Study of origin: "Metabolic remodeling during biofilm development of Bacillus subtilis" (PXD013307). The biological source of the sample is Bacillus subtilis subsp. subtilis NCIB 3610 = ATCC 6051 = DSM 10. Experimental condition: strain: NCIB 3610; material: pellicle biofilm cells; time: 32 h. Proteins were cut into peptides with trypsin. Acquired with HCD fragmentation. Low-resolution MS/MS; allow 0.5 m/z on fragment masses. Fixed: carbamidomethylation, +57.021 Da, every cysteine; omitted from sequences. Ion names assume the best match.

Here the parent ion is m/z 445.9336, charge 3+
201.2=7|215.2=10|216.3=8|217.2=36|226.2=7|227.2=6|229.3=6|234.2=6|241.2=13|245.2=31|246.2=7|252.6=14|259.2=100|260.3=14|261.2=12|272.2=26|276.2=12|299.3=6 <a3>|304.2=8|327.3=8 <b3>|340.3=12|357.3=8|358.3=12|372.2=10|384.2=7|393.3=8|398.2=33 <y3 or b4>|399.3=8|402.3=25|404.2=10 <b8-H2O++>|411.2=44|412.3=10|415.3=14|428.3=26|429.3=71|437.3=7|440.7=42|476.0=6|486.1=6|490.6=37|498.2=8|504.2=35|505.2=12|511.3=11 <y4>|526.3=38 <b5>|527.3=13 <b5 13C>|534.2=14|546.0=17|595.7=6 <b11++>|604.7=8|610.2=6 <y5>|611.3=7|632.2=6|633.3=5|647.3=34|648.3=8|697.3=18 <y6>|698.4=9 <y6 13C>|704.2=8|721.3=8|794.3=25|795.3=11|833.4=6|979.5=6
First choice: RGLAQISVLHNK
Reliability: very strong, 99%
Competing matches: none close
Precursor error: +0.5 ppm
Explained intensity: 15%
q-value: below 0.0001
Measured neutral mass: 1334.779 Da